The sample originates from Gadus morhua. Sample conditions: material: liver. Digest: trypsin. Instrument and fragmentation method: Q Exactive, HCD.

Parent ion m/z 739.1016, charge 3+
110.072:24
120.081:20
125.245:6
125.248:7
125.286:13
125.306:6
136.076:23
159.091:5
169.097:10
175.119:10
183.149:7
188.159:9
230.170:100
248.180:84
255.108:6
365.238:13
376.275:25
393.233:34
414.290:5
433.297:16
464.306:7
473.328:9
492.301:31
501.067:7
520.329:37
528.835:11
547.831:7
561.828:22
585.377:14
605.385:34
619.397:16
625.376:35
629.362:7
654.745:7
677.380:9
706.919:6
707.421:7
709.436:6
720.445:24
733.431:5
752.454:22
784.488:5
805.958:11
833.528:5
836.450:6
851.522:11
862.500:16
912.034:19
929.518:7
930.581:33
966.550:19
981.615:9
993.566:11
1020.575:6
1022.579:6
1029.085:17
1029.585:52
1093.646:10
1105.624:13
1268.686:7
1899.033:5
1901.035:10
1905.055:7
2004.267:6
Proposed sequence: (tmt)-YVIFVDRYPLTVSGK(tmt) (confidence 0.99)
PTMs: a TMT 6/10/11-plex tag on the N-terminus and a TMT 6/10/11-plex tag on K15 | Intensity explained: 59% | Bond coverage: 14 of 14 | Protein: Medium-chain acyl-CoA ligase ACSF2, mitochondrial (acsf2, A0A8C5A306) | Order not fixed by the main ion series: none
Fragment annotation:
230.170 → intact tag
520.329 → y3
625.376 → y9^2
605.385 → b3
393.233 → b1
930.581 → y7
492.301 → b2
376.275 → y1
720.445 → y5
136.076 → Y immonium
561.828 → b7^2
752.454 → b4
120.081 → F immonium
912.034 → y14^2
966.550 → b6
619.397 → y4
433.297 → y2
862.500 → y13^2
365.238 → a1
1105.624 → b7-NH3
851.522 → b5
805.958 → y12^2
1093.646 → y8
1268.686 → b8-NH3
464.306 → a2
833.528 → y6
733.431 → parent-NH3^3